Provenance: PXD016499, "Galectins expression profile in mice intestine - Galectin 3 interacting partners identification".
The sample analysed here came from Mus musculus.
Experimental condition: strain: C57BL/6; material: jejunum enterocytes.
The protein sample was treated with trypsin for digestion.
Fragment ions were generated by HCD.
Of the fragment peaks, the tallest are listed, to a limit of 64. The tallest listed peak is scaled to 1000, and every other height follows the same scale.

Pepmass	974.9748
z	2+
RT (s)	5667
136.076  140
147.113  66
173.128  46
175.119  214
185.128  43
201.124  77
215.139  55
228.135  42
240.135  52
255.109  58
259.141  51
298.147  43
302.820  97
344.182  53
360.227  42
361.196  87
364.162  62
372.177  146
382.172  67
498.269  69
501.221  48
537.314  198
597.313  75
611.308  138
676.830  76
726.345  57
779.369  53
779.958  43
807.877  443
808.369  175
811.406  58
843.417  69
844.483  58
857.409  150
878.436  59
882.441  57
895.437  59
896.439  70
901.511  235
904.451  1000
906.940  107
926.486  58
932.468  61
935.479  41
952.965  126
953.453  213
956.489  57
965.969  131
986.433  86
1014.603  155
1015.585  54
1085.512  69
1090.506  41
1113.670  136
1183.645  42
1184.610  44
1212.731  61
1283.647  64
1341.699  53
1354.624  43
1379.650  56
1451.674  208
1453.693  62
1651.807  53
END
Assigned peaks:
mz,ion
175.119,y1
1354.624,y11
1451.674,y12
726.345,y12++
1651.807,y14
904.451,y15++
298.147,b2
498.269,b4
1090.506,b9
1379.650,b12
259.141,y2-NH3
895.437,y15-H2O++
382.172,b3-NH3
965.969,prec-H2O++
Call: [Delta:H(2)C(2)]-DRTVPFC[Carbamidomethyl]STFAAFFTR, probability 30%
Neutral mass: 1947.935 Da